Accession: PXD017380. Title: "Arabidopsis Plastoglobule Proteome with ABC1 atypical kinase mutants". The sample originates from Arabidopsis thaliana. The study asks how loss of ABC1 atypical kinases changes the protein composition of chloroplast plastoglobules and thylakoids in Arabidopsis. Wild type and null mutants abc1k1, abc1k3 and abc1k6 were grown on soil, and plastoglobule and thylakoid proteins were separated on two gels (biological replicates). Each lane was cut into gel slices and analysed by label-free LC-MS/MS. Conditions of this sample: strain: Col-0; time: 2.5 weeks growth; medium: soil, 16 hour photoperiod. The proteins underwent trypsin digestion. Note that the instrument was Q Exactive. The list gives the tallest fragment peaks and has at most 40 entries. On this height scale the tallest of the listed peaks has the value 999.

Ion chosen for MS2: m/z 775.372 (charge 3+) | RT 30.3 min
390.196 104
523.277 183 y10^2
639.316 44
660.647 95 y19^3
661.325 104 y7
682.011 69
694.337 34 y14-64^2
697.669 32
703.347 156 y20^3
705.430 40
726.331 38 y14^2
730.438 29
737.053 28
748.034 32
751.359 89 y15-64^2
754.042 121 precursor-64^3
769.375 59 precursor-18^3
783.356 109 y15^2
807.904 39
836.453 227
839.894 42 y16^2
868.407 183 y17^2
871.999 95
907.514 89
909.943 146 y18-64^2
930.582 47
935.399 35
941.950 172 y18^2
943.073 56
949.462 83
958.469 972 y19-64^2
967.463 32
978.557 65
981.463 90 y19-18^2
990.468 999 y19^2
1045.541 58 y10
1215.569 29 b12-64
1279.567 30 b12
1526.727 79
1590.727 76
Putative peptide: TDKPFGINGSM[Oxidation]DLRDGVDASGR (probable, 90%)
PTMs: oxidation on M11; Chemical formula: C95H154N30O36S; Calculated mass: 2323.0863 Da; Bonds covered: 9 of 21; Stretches of unproven order: T1-D2, G9-D12, L13-D15, G16-R22